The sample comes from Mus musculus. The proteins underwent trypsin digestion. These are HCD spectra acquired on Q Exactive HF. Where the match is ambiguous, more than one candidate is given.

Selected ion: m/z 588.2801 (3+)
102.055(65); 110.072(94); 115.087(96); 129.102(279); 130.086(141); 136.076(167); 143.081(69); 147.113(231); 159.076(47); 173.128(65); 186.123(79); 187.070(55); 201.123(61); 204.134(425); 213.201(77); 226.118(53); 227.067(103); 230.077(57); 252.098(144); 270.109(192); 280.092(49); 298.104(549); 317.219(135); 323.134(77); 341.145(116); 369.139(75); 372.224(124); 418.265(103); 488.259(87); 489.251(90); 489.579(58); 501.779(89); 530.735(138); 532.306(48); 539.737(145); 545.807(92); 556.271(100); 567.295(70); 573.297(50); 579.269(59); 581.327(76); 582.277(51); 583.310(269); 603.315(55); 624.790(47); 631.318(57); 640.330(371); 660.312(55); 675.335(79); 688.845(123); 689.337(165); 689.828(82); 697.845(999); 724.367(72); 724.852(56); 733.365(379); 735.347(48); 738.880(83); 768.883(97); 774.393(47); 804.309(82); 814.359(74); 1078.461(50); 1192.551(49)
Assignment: EDAAN[Ammonia-loss]NYARGHYTIGK (likely); alternatively EDAANN[Ammonia-loss]YARGHYTIGK (long shot)
The peaks do not settle the modification site.
Ion assignments for the first candidate:
  147.113 y1
  204.134 y2
  317.219 y3
  418.265 y4
  581.327 y5
  501.779 y9++
  583.310 y10++
  640.330 y11++
  688.845 y12++
  724.367 y13++
  129.102 y1-H2O
  130.086 y1-NH3
  186.123 y2-H2O
  201.123 y4-NH3++
  631.318 y11-H2O++
  227.067 b2-H2O
  298.104 b3-H2O
  369.139 b4-H2O
  102.055 a1
  582.277 prec-H2O+++
  110.072 H immonium
  136.076 Y immonium